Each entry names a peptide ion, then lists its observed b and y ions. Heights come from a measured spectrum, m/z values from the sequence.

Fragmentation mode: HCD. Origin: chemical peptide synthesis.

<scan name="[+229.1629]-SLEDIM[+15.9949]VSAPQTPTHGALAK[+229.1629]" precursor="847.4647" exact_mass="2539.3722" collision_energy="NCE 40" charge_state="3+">
<masses>674.3558 688.4555 787.4399 376.2757 447.3128 560.3969 317.2022 559.3289 631.4340 934.4753 1023.6149 825.5144 413.2608 430.2863 926.5621 1120.5757 512.3110 1033.5437 1124.6625 1191.6129 1349.7739 562.8349</masses>
<heights>100 47 47 38 26 17 15 15 15 15 15 13 12 11 6 5 4 4 3 3 3 2</heights>
<assignment>"b4" "y5" "b5" "y1" "y2" "y3" "b1" "b3" "y4" "b6" "y8" "y6" "y6++" "b2" "y7" "b8" "y8++" "b7" "y9" "b9" "y11" "y9++"</assignment>
</scan>

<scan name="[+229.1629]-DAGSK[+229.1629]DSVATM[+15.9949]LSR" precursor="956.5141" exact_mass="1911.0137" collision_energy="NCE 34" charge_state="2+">
<masses>784.4192 1032.5726 345.1971 175.1190 880.4557 375.2350 416.2343 560.3060 645.3587 695.8826 869.4583 917.5457 262.1510 473.2557 609.8401 769.4003 825.9423 694.3552 1218.6731 1289.7102 1119.6046 623.3181</masses>
<heights>100 78 48 38 36 14 14 14 14 12 10 10 8 8 8 8 8 6 6 6 4 2</heights>
<assignment>"y13++" "b6" "b1" "y1" "y8" "y3" "b2" "b7++" "b9++" "b10++" "b13++" "b5" "y2" "b3" "b8++" "b11++" "b12++" "y6" "b8" "b9" "b7" "y5"</assignment>
</scan>

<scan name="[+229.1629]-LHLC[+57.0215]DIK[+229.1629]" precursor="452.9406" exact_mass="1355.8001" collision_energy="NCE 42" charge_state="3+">
<masses>343.2543 480.3132 376.2757 240.6602 489.3598 604.3867 764.4174 593.3973 434.7310 297.2023 868.4548 377.2176</masses>
<heights>100 81 59 43 33 16 10 7 5 3 3 2</heights>
<assignment>"b1" "b2" "y1" "b2++" "y2" "y3" "y4" "b3" "b5++" "b3++" "b5" "b4++"</assignment>
</scan>

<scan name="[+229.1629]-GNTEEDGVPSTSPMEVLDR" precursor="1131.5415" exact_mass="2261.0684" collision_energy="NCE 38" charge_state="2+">
<masses>875.3944 175.1190 1231.5988 932.4159 1031.4843 1387.6886 502.2984 631.3249 401.2346 859.4342 287.1917 760.3675 946.4662 290.1459 403.2299 1134.5459 1502.7156 1215.5691 1403.6488</masses>
<heights>100 91 87 86 73 69 39 37 24 24 20 18 12 9 8 8 7 6 5</heights>
<assignment>"b6" "y1" "y11" "b7" "b8" "y13" "y4" "b4" "b2" "y7" "b1" "b5" "y8" "y2" "y3" "y10" "y14" "b10" "b12"</assignment>
</scan>